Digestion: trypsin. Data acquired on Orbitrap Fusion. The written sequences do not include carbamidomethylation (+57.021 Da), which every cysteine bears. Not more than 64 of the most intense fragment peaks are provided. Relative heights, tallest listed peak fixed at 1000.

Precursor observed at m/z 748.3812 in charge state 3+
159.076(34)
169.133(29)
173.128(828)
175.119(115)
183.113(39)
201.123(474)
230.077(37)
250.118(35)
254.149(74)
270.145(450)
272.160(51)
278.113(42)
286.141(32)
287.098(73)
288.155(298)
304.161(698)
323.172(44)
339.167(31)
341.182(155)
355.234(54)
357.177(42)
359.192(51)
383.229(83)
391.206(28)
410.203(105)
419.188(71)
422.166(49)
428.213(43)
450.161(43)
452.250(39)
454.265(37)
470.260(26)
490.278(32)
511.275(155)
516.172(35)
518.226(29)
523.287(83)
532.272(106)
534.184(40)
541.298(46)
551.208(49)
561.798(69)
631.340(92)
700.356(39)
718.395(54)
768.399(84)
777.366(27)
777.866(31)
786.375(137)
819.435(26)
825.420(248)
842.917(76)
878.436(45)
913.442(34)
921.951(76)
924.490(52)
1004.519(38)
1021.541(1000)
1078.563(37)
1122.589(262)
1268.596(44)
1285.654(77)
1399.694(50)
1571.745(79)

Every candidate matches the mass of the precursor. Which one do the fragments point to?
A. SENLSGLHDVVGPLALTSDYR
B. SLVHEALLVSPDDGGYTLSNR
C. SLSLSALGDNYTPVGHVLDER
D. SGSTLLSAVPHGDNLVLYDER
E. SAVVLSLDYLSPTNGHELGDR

Answer: C (SLSLSALGDNYTPVGHVLDER). Totals of matched b and y ions: 3 for A, 4 for B, 22 for C, 7 for D and 3 for E.

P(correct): 99%
Peak annotations:
m/z 175.119: y1
m/z 304.161: y2
m/z 419.188: y3
m/z 532.272: y4
m/z 631.340: y5
m/z 768.399: y6
m/z 825.420: y7
m/z 924.490: y8
m/z 1021.541: y9
m/z 511.275: y9^2
m/z 1122.589: y10
m/z 561.798: y10^2
m/z 1285.654: y11
m/z 1399.694: y12
m/z 700.356: y12^2
m/z 1571.745: y14
m/z 786.375: y14^2
m/z 842.917: y15^2
m/z 878.436: y16^2
m/z 921.951: y17^2
m/z 201.123: b2
m/z 288.155: b3
m/z 1004.519: y9-NH3
m/z 777.366: y14-H2O^2
m/z 777.866: y14-NH3^2
m/z 913.442: y17-NH3^2
m/z 183.113: b2-H2O
m/z 270.145: b3-H2O
m/z 383.229: b4-H2O
m/z 470.260: b5-H2O
m/z 541.298: b6-H2O
m/z 173.128: a2
m/z 159.076: int(SA)
m/z 230.077: int(DN)
m/z 250.118: int(NY-CO)
m/z 254.149: int(PVG)
m/z 272.160: int(LSA)
m/z 278.113: int(NY)
m/z 286.141: int(LGD)
m/z 287.098: int(GDN)
m/z 357.177: int(ALGD)
m/z 359.192: int(SLSA)
m/z 391.206: int(PVGH)
m/z 450.161: int(GDNY)
m/z 490.278: int(PVGHV)